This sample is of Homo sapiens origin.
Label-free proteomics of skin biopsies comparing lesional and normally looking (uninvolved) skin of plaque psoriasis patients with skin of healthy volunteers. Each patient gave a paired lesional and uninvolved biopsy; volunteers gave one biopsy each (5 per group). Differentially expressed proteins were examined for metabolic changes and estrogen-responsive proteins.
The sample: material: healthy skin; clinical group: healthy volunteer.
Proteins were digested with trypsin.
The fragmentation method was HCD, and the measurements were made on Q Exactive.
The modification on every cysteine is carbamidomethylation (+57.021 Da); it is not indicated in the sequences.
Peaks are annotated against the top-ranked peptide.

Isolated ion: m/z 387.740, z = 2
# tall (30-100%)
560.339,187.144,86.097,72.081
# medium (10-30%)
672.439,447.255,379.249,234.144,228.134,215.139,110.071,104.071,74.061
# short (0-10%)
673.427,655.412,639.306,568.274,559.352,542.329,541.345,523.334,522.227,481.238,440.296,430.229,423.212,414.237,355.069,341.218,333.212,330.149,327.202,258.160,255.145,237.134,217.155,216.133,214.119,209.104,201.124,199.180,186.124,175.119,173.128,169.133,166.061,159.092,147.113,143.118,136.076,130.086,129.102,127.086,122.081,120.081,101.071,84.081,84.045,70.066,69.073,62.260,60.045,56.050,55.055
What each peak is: 147.113 (y1), 234.144 (y2), 333.212 (y3), 447.255 (y4), 560.339 (y5), 673.427 (y6), 215.139 (b2), 129.102 (y1-H2O), 130.086 (y1-NH3), 216.133 (y2-H2O), 430.229 (y4-NH3), 542.329 (y5-H2O), 655.412 (y6-H2O), 74.061 (a1), 187.144 (a2), 186.124 (int. NV-CO), 214.119 (int. NV), 228.134 (int. LN), 327.202 (int. LNV), 341.218 (int. LLN), 414.237 (int. LNVS), 60.045 (imm. S), 72.081 (imm. V), 84.081 (imm. K-NH3), 86.097 (imm. L/I)
Peptide candidates: {"TLLNVSK": "firm"}
Modifications: none
Cleavages seen: 6 of 6
From protein: Large ribosomal subunit protein uL4 (RPL4, P36578)
Position in protein: 228-234
Species: Homo sapiens
Neutral mass: 773.465 Da
Residues whose order the peaks leave open: none